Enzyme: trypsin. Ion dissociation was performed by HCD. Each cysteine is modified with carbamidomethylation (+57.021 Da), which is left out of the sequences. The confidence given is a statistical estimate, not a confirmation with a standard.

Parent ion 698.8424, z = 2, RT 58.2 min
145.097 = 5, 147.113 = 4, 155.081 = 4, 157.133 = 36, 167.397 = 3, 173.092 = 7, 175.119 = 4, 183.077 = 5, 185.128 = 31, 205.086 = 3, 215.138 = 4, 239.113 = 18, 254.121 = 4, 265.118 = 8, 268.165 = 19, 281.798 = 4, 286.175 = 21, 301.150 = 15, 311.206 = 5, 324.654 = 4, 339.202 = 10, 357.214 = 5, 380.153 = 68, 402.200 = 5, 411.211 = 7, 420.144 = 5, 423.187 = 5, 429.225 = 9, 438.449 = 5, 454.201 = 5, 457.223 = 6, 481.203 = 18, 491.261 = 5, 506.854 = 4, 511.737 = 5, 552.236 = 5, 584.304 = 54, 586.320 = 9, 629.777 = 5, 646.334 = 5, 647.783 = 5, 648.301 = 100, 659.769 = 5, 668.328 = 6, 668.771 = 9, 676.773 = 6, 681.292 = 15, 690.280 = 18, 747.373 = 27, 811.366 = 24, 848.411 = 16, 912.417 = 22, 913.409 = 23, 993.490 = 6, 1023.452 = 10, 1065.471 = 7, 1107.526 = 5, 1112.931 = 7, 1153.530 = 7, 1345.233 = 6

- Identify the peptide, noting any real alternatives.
  ALTAQTYPGAM[+15.9949]EK (prob. 0.99)

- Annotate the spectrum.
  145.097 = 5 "unassigned", 147.113 = 4 "y1", 155.081 = 4 "unassigned", 157.133 = 36 "a2", 167.397 = 3 "unassigned", 173.092 = 7 "unassigned", 175.119 = 4 "unassigned", 183.077 = 5 "unassigned", 185.128 = 31 "b2", 205.086 = 3 "unassigned", 215.138 = 4 "unassigned", 239.113 = 18 "unassigned", 254.121 = 4 "unassigned", 265.118 = 8 "unassigned", 268.165 = 19 "b3-18", 281.798 = 4 "unassigned", 286.175 = 21 "b3", 301.150 = 15 "int TAQ", 311.206 = 5 "unassigned", 324.654 = 4 "y6^2", 339.202 = 10 "b4-18", 357.214 = 5 "b4", 380.153 = 68 "unassigned", 402.200 = 5 "int TAQT", 411.211 = 7 "unassigned", 420.144 = 5 "unassigned", 423.187 = 5 "y3", 429.225 = 9 "unassigned", 438.449 = 5 "unassigned", 454.201 = 5 "unassigned", 457.223 = 6 "unassigned", 481.203 = 18 "unassigned", 491.261 = 5 "unassigned", 506.854 = 4 "unassigned", 511.737 = 5 "y9-18^2", 552.236 = 5 "unassigned", 584.304 = 54 "y6-64", 586.320 = 9 "b6", 629.777 = 5 "unassigned", 646.334 = 5 "unassigned", 647.783 = 5 "unassigned", 648.301 = 100 "y6", 659.769 = 5 "unassigned", 668.328 = 6 "unassigned", 668.771 = 9 "unassigned", 676.773 = 6 "unassigned", 681.292 = 15 "unassigned", 690.280 = 18 "unassigned", 747.373 = 27 "unassigned", 811.366 = 24 "y7", 848.411 = 16 "y8-64", 912.417 = 22 "y8", 913.409 = 23 "unassigned", 993.490 = 6 "unassigned", 1023.452 = 10 "y9-17", 1065.471 = 7 "unassigned", 1107.526 = 5 "unassigned", 1112.931 = 7 "unassigned", 1153.530 = 7 "unassigned", 1345.233 = 6 "unassigned"

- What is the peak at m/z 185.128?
  That's b2 at m/z 185.128, in other words the first 2 residues (AL), charge 1+.

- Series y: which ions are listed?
  y1, y3, y6, y7 and y8.